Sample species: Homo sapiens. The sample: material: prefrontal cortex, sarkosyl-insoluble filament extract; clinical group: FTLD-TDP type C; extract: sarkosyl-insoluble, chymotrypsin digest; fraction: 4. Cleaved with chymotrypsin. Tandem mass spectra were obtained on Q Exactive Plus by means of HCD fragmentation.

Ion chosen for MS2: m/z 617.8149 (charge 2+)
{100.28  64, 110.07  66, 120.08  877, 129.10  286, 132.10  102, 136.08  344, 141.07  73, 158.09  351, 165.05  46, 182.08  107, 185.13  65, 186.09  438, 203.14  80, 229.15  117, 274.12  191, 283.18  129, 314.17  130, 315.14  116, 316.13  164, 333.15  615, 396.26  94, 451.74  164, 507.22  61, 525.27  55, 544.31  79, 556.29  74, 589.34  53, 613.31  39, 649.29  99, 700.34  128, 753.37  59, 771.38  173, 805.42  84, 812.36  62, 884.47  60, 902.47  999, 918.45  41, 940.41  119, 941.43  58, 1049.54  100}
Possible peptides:
1) NAFPGKIC(+57.02)GSAL (0.99)
Mods: carbamidomethylation on C8; Chemical formula: C54H87N15O16S; Monoisotopic mass: 1233.6176 Da; Mass error: -1.9 ppm; Matched intensity: 67%; Bonds covered: 6 of 11; Source protein: Neuronal membrane glycoprotein M6-b (GPM6B, Q13491); Position in protein: 198-209; Species: Homo sapiens; Observed mass: 1233.615 Da; Residues whose order the peaks leave open: N1-A2, G5-I7, C8-S10
Matched peaks:
120.08: immonium F
132.10: y(1)
158.09: a(2)
185.13: y(2)-H2O
186.09: b(2)
203.14: y(2)
283.18: internal PGK
315.14: b(3)-H2O
316.13: b(3)-NH3
333.15: b(3)
396.26: internal PGKI
451.74: y(9)^2
507.22: y(5)
525.27: y(10)^2
556.29: internal PGKIC(+57.02)
613.31: internal PGKIC(+57.02)G
805.42: y(8)
884.47: y(9)-H2O
902.47: y(9)
1049.54: y(10)